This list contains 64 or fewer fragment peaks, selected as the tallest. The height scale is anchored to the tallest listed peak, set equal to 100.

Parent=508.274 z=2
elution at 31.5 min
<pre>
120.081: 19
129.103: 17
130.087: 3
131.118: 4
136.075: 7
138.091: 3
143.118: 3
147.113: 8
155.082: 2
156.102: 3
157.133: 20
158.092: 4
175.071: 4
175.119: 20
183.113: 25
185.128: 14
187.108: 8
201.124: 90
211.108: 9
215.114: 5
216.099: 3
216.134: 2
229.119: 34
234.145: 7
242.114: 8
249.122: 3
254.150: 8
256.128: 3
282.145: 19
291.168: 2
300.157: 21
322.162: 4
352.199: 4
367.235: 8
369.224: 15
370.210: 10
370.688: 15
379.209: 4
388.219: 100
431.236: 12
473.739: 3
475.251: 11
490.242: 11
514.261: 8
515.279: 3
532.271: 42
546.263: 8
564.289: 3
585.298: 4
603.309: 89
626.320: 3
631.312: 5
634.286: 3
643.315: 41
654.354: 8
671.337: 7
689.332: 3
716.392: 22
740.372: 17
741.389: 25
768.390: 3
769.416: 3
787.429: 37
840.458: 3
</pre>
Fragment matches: 129.103 y1-H2O | 130.087 y1-NH3 | 147.113 y1 | 155.082 internal PG | 157.133 internal AL-CO | 185.128 internal AL | 201.124 a2 | 211.108 b2-H2O | 216.099 internal AGS | 216.134 y2-H2O | 229.119 b2 | 234.145 y2 | 242.114 internal GSP | 282.145 b3-H2O | 291.168 y3 | 300.157 b3 | 370.210 y4-H2O | 388.219 y4 | 475.251 y5 | 514.261 y6-H2O | 532.271 y6 | 585.298 y7-H2O | 603.309 y7 | 716.392 y8 | 769.416 y9-H2O | 787.429 y9
Interpretation: EVALAGSPGSK, probability 0.99
Modified residues: none
Formula: C43H74N12O16
Calculated mass: 1014.5346 Da
From protein: Transmembrane protein 214-A (LOC101267991, A0A3Q7GIR6)
Residues: 406-416
Taxon: Solanum lycopersicum
Neutral mass: 1014.533 Da
Order taken from the database: E1-V2

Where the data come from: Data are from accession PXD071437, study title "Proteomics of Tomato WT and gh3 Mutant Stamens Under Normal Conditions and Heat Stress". The sample was taken from Solanum lycopersicum. Digestion enzyme: trypsin. Instrument = Q Exactive.